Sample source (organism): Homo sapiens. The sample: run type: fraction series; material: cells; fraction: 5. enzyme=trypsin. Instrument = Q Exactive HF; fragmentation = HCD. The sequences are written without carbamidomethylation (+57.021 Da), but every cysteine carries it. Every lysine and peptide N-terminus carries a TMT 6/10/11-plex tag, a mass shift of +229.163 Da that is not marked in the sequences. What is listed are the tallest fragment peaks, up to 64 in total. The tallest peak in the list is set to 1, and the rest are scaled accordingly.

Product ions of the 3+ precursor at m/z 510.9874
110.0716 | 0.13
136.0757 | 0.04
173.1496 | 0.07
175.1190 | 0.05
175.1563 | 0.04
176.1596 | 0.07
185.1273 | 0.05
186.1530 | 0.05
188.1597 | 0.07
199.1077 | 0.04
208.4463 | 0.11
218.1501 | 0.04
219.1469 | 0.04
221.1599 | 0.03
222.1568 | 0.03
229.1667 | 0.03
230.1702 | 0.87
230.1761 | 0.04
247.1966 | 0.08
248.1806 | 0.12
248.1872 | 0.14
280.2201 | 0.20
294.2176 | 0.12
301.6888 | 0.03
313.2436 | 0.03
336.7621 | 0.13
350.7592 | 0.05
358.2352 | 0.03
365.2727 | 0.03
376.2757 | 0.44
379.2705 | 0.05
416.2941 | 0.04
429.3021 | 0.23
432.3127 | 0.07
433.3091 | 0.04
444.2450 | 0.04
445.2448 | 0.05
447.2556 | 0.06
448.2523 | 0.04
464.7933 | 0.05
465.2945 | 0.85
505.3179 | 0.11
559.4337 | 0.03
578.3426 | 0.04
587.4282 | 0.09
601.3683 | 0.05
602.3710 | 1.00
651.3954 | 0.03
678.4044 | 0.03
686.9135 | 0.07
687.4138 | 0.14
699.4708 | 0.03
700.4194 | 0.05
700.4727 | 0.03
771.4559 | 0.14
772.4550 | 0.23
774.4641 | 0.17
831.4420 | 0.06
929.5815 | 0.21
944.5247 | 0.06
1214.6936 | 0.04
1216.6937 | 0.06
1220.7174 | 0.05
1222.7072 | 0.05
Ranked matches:
#1 KLGGDPEK (0.99)
Molecular formula: C60[13C]12H122N13[15N]3O19 | Theoretical neutral mass: 1529.9386 Da | Precursor mass error: +1.2 ppm | Matched intensity: 54% | Bond coverage: 6 of 7 | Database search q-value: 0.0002 | Protein match: Cytoplasmic aconitate hydratase (ACO1, P21399) | Location: 106-113 | Taxon: Homo sapiens | Residues the ladder does not order: G4-D5
What each peak is: whole tag at 230.1702, b1++ at 294.2176, y3++ at 301.6888, b2++ at 350.7592, y1 at 376.2757, b3++ at 379.2705, b5++ at 465.2945, y2 at 505.3179, a1 at 559.4337, b7++ at 578.3426, b1 at 587.4282, y3 at 602.3710, y6 at 831.4420, b5 at 929.5815, y7 at 944.5247